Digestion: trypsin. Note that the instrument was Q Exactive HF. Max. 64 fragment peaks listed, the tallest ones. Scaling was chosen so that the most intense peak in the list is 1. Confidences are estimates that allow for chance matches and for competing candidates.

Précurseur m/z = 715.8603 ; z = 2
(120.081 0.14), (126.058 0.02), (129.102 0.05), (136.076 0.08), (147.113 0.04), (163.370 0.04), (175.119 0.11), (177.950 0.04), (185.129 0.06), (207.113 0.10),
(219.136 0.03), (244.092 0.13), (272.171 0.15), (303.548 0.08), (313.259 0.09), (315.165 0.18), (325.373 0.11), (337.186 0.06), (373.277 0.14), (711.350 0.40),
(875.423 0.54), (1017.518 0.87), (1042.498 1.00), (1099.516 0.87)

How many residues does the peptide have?
Peptide length = 12 residues.

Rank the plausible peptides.
1. AIFGPAYFYEPR, probability 99%

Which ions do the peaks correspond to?
y8 at 1042.498; y9 at 1099.516; y5 at 711.350; y2 at 272.171; immonium F at 120.081; y1 at 175.119; immonium Y at 136.076; b2 at 185.129

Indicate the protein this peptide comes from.
PHD-type domain-containing protein (CHLRE_16g694208v5, A0A2K3CSE1), residues 249 to 260.

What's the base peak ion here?
The signal at m/z 1042.498 corresponds to y8, namely the last 8 residues (PAYFYEPR), charge 1+.

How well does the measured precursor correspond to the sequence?
From the calculated m/z, 715.8588, an error of +2.1 ppm follows.